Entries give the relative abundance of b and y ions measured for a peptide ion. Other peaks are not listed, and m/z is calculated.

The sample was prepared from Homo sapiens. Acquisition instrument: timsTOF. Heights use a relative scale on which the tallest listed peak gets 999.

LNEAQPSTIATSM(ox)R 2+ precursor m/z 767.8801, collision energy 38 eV
228.134	417	b2
357.177	657	b3
409.186	198	y3
428.214	513	b4
510.234	280	y4
556.273	766	b5
581.271	486	y5
694.355	376	y6
795.403	390	y7
841.405	342	b8
882.435	205	y8
979.488	999	y9
1107.546	691	y10
1178.583	246	y11

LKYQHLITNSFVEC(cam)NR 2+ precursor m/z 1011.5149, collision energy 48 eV
449.193	539	y3
670.367	655	b5
677.304	804	y5
783.451	723	b6
896.535	953	b7
1025.447	299	y8
1126.495	574	y9
1198.658	999	b10
1239.579	103	y10
1489.722	689	y12

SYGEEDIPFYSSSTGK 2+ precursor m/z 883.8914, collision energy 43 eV
308.124	449	b3
392.214	241	y4
437.167	758	b4
479.246	617	y5
566.209	335	b5
566.278	490	y6
681.236	818	b6
729.341	597	y7
794.320	617	b7
876.410	382	y8
973.463	999	y9
1201.573	174	y11
1516.680	275	y14

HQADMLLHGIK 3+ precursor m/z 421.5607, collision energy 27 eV
266.125	732	b2
452.189	517	b4
454.277	999	y4
567.361	276	y5
583.229	267	b5
696.313	310	b6
809.397	215	b7

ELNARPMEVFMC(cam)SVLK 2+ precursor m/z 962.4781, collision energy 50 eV
260.197	427	y2
357.177	725	b3
446.297	467	y4
941.451	242	b8
1040.519	999	b9
1187.588	338	b10

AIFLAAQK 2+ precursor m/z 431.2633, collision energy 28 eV
275.171	296	y2
332.197	302	b3
346.208	999	y3
417.246	593	y4
530.330	244	y5
677.398	819	y6
790.482	424	y7

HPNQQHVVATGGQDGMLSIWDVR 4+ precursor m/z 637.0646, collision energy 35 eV
235.119	338	b2
274.187	59	y2
288.150	365	y4++
371.673	559	b6++
389.214	483	y3
421.207	338	b7++
506.260	290	b9++
556.783	843	b10++
575.294	639	y4
585.294	403	b11++
605.279	478	b5
613.805	532	b12++
677.834	526	b13++
688.378	290	y5
735.348	526	b14++
742.338	370	b6
763.858	494	b15++
775.410	999	y6
829.379	548	b16++
841.406	440	b7
888.494	263	y7
940.475	258	b8
1011.512	226	b9
1169.581	166	b11
1191.583	48	y10

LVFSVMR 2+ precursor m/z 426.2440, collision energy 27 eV
306.159	919	y2
360.228	999	b3
405.228	787	y3
492.260	362	y4
639.328	911	y5
738.397	362	y6

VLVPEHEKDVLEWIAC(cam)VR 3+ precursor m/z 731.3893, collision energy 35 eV
213.160	267	b2
312.228	405	b3
402.713	280	y6++
402.716	336	b7++
434.218	258	y3
505.255	469	y4
523.776	241	y8++
524.277	293	b9++
538.324	357	b5
618.339	646	y5
630.353	344	b11++
694.871	396	y11++
694.875	353	b12++
759.393	310	y12++
787.914	314	b13++
804.419	999	y6
804.425	280	b7
827.922	289	y13++
933.461	439	y7
940.970	538	y15++
990.504	689	y16++
1046.545	349	y8
1047.046	362	y17++
1047.547	331	b9
1145.614	103	y9
1146.615	129	b10
1259.699	146	b11
1260.641	228	y10

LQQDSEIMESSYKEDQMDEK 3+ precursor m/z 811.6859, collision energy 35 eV
276.155	954	y2
485.235	250	b4
522.223	394	y4
593.258	651	y9++
701.310	999	b6
744.812	272	y12++
810.332	916	y13++
866.874	538	y14++
894.351	469	y7
974.911	469	y16++
1032.425	166	y17++
1096.454	500	y18++

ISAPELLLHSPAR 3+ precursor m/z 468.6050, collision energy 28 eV
343.209	174	y3
430.241	825	y4
453.780	999	y8++
567.300	834	y5
680.384	981	y6
793.468	304	y7